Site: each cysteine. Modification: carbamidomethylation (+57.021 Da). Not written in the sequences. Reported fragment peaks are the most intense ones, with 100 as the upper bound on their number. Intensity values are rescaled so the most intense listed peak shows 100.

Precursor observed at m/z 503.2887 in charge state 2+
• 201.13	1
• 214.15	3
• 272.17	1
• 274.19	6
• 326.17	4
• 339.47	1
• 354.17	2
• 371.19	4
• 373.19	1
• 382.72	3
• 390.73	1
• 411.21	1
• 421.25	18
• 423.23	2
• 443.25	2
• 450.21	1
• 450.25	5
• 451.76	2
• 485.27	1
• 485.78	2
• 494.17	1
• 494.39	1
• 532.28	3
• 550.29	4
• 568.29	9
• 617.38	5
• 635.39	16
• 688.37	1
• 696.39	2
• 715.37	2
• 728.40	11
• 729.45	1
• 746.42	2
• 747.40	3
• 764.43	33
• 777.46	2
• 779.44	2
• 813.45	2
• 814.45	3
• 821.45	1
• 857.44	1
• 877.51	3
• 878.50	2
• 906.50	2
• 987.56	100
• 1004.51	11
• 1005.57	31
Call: QLEK[+86.0368]FVR
Est. probability: 0.90
Calculated mass: 1004.5655 Da
Precursor error: -2.6 ppm
Explained intensity: 44%
Cleavages seen: 5 of 6
Taxon: Mus musculus
Order not shown by the fragments: V6-R7
Peak labels:
y2+: 274.19
y3+: 421.25
y4+: 635.39
y5+: 764.43
y5++: 382.72
y6+: 877.51
b3+: 371.19
y5-H2O+: 746.42
y5-NH3+: 747.40
b3-NH3+: 354.17
b4-NH3+: 568.29
b5-NH3+: 715.37
b6-H2O+: 813.45
b6-NH3+: 814.45
a2+: 214.15
precursor+: 1005.57

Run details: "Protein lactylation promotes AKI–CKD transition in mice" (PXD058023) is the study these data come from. This one is from Mus musculus. The study asks whether protein lactylation drives the transition from acute kidney injury to chronic kidney disease in mice. Severe and moderate ischemic AKI models (35 or 25 min bilateral renal ischemia) were compared, and the lactylome of kidney tissue was profiled over time after injury. Conditions of this sample: material: kidney. The proteins underwent trypsin digestion. Source instrument: timsTOF Pro. Note that fragments of known charge are reported as if singly charged.